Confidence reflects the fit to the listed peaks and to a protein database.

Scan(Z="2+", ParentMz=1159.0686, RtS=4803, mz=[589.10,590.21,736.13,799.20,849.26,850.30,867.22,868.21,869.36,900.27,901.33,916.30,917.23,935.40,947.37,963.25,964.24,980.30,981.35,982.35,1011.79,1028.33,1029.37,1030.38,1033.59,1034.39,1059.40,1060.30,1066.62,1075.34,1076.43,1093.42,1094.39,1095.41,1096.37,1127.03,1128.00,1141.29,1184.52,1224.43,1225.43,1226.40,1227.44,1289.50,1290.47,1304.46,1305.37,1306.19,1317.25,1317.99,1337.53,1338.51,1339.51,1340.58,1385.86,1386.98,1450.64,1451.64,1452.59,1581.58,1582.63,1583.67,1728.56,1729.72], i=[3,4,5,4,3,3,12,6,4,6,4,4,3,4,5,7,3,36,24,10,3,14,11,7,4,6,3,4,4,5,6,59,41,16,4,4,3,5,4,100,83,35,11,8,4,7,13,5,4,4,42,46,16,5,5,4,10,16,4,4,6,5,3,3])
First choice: LAM[Oxidation]QEFMILPVGATSFSEAMK (98%)
Modified residues: oxidation on M3; Calculated mass: 2316.1204 Da; Mass error: +1.0 ppm; Intensity explained: 63%; Observed mass: 2316.123 Da
Labelled peaks: 589.10 = b5; 736.13 = b6; 799.20 = y7; 849.26 = b7-H2O; 850.30 = b7-NH3; 867.22 = b7; 868.21 = b7 M+1; 900.27 = y8; 901.33 = y8 M+1; 963.25 = b8-NH3; 964.24 = b8-NH3 M+1; 980.30 = b8; 981.35 = b8 M+1; 1028.33 = y10; 1029.37 = y10 M+1; 1075.34 = b9-H2O; 1076.43 = b9-NH3; 1093.42 = b9; 1094.39 = b9 M+1; 1224.43 = y12; 1225.43 = y12 M+1; 1289.50 = b11; 1290.47 = b11 M+1; 1337.53 = y13; 1450.64 = y14; 1581.58 = y15

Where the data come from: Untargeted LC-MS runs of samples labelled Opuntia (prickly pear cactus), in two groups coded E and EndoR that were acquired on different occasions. Digestion was done with trypsin. Fragmentation | CID. MS2 resolution: low (0.5 m/z tolerance).